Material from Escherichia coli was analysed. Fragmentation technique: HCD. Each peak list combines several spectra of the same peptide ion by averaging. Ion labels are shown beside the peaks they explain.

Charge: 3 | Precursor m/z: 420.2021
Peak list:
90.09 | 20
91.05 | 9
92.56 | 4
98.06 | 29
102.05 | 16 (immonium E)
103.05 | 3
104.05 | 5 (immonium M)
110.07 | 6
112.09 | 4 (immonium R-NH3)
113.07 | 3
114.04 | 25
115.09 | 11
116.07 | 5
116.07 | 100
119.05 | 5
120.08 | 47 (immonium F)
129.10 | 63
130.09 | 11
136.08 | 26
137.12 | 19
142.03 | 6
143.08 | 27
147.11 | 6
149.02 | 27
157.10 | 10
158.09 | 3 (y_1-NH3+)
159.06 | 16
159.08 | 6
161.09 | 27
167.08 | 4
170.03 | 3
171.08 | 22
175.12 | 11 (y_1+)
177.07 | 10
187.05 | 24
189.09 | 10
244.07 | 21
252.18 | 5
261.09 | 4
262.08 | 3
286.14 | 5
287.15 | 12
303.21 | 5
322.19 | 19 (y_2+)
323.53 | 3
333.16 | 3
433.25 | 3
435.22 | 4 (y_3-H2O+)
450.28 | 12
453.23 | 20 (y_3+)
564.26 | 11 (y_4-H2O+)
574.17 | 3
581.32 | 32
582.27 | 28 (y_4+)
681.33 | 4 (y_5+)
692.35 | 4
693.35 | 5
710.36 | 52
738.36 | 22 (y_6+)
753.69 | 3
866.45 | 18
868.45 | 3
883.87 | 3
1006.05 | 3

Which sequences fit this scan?
KSTCTGVEMFR (confidence 99%)

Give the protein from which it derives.
Elongation factor Tu 2 (tufB, P0CE48), residues 253 to 263; it is shared, with other genes numbering 1.